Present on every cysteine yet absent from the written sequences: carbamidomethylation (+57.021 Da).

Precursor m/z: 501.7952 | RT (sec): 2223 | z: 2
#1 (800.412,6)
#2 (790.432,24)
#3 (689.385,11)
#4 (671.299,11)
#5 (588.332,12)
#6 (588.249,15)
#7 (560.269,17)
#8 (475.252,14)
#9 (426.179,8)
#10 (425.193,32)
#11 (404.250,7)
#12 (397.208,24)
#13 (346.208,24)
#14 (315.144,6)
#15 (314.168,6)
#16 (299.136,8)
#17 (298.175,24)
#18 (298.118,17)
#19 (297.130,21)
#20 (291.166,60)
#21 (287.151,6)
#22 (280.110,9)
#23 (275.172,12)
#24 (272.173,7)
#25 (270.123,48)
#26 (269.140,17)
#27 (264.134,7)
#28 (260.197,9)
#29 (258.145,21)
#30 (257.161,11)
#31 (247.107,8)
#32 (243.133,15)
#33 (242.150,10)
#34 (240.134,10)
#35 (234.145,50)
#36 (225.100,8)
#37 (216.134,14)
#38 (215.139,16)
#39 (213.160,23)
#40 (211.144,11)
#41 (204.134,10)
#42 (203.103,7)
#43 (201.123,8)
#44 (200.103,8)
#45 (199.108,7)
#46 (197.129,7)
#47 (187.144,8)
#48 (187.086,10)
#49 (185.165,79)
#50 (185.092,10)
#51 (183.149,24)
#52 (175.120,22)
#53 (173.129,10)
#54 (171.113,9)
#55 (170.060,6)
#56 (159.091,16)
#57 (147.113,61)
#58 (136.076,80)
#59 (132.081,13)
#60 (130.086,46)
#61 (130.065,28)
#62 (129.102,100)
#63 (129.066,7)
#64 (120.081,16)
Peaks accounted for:
  147.113 y1
  275.172 y2
  346.208 y3
  475.252 y4
  588.332 y5
  689.385 y6
  790.432 y7
  213.160 b2
  129.102 y1-H2O
  130.086 y1-NH3
  257.161 y2-H2O
  258.145 y2-NH3
  185.165 a2
Candidate sequences:
1) VLTTLEAQK - almost certain
Formula: C44H79N11O15 | Monoisotopic mass: 1001.5757 Da | Intensity explained: 35% | Cleavages seen: 7 of 8 | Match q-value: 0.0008 | Source protein: Surface antigen, putative (TDE_0206, Q73R85) | Taxon: Treponema denticola | Observed mass: 1001.576 Da

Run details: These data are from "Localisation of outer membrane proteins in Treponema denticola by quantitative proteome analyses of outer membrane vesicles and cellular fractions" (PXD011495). Biological source: Treponema denticola ATCC 35405. Experimental condition: strain: ATCC 35405. The proteins were cleaved with trypsin. Instrument used: Q Exactive.